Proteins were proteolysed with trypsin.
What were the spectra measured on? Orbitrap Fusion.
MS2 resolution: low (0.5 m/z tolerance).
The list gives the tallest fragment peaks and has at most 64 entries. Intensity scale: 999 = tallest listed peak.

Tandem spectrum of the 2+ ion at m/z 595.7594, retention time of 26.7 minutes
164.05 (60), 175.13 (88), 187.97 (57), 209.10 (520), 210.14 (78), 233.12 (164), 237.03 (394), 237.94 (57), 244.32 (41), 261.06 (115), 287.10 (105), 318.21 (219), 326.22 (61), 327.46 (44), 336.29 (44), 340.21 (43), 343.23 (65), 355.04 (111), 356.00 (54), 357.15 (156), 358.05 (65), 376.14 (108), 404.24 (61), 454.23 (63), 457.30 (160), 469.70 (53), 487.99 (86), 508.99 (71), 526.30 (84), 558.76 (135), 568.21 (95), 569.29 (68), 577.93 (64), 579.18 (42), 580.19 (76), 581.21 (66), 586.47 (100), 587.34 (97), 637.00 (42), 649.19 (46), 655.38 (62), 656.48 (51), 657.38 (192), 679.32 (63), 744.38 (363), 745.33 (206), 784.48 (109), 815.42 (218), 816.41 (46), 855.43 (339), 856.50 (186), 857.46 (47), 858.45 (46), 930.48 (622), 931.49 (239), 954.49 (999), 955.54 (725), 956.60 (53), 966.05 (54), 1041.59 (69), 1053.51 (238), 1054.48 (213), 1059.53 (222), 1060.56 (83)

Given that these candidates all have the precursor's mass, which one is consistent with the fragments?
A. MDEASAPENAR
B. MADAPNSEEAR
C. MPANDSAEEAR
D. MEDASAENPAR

MEDASAENPAR (D).

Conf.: 99%
Ions assigned:
175.13 → y1
233.12 → a2
261.06 → b2
326.22 → y3-NH3
343.23 → y3
376.14 → b3
457.30 → y4
586.47 → y5
657.38 → y6
744.38 → y7
745.33 → y7 isotope
815.42 → y8
816.41 → y8 isotope
930.48 → y9
931.49 → y9 isotope
1041.59 → y10-H2O
1059.53 → y10
1060.56 → y10 isotope